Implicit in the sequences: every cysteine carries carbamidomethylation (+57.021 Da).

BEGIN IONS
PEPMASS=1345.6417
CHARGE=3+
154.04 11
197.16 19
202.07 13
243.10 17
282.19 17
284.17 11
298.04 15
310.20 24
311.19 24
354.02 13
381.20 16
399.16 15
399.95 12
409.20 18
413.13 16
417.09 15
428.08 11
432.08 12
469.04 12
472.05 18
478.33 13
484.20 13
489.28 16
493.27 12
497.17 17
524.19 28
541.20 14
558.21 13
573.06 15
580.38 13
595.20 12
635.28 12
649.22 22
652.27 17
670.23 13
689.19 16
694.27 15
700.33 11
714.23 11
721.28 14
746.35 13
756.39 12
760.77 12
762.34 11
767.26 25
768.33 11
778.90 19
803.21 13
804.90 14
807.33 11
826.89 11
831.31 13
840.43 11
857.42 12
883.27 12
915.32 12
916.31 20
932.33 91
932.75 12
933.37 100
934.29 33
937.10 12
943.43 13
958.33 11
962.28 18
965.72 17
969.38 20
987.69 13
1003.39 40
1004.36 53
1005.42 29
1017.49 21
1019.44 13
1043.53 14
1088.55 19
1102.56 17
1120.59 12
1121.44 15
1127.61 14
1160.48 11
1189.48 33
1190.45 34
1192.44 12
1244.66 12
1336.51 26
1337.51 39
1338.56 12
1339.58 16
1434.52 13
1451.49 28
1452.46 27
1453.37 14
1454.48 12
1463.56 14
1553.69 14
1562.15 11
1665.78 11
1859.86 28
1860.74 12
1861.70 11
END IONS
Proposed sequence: SNTNPVTDASFKEEVLESNIPVLVDFWAPWCGPCR 0.90
Monoisotopic mass: 4033.8979 Da; Precursor error: +1.3 ppm; Intensity explained: 27%; Bond coverage: 12 of 34; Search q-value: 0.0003; Protein's organism: Trichodesmium erythraeum; Precursor neutral mass: 4033.903 Da; Stretches of unproven order: S1-N2, T3-N4, P5-T7, D8-E14, V15-I20, P21-D25, P29-W30, P33-R35
Annotation:
* 202.07 = b(2)
* 399.16 = b(4)-H2O
* 417.09 = b(4)
* 432.08 = y(3)
* 489.28 = y(4)
* 497.17 = b(5)-NH3
* 595.20 = y(9)++ or b(6)-H2O
* 649.22 = y(5)
* 714.23 = b(7)
* 760.77 = b(14)++
* 915.32 = y(7)-NH3
* 932.33 = y(7)
* 969.38 = b(10)-H2O
* 1003.39 = y(8)
* 1088.55 = b(20)++
* 1189.48 = y(9)
* 1336.51 = y(10)
* 1339.58 = precursor-H2O+++
* 1434.52 = y(11)-NH3
* 1451.49 = y(11) or y(24)++
* 1859.86 = y(15)
* 1860.74 = y(15) 13C

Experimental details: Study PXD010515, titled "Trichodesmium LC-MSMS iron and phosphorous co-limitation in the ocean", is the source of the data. The specimen is from Trichodesmium erythraeum IMS101. The sample: strain: IMS101. Peptides were produced with trypsin as the protease. Spectra were acquired on Orbitrap Fusion. Expect fragment mass errors of up to 0.5 m/z.